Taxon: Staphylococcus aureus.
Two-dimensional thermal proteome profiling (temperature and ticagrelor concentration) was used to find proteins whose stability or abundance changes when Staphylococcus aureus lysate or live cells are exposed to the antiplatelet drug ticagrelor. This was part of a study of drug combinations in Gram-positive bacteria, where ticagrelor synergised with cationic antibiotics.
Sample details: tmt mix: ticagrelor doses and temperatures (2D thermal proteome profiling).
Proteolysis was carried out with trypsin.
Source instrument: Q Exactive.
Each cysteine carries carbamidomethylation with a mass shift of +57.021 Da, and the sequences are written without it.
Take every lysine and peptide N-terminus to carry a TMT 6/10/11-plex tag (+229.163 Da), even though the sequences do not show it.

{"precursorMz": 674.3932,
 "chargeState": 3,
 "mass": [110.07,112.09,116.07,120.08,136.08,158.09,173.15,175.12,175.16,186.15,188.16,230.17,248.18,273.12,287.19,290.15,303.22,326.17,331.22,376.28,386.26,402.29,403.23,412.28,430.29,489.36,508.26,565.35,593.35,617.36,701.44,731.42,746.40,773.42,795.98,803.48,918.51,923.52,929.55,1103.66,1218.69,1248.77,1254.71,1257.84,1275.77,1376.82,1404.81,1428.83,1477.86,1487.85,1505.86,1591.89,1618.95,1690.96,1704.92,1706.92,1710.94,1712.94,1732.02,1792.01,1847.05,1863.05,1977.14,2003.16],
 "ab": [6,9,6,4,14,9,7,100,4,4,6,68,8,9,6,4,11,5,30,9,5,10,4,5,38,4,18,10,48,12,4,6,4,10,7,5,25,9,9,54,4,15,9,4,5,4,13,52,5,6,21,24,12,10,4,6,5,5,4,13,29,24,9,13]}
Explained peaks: 175.12 = y1; 230.17 = whole tag; 1103.66 = y7; 1428.83 = y10; 593.35 = b3; 430.29 = b2; 331.22 = b1; 1847.05 = b12; 918.51 = b6; 1591.89 = y11; 1505.86 = b9; 136.08 = Imm-Y; 1404.81 = b8; 617.36 = y5; 1618.95 = b10; 303.22 = a1; 402.29 = a2; 1690.96 = y12; 565.35 = a3; 112.09 = Imm-R-NH3; 158.09 = y1-NH3; 273.12 = y2-NH3; 1487.85 = b9-H2O; 1275.77 = b7; 1477.86 = a9; 326.17 = int(PLD); 412.28 = b2-H2O; 746.40 = y6; 1732.02 = b11; 1376.82 = a8; 290.15 = y2; 403.23 = y3; 1218.69 = y8; 701.44 = int(KETI)
Best candidate: TVYPLDKETIIDR - 99%
Elemental formula: C86[13C]8H155N19[15N]2O27; Error: -1.6 ppm; Bonds covered: 11 of 12; Residues whose order the peaks leave open: P4-L5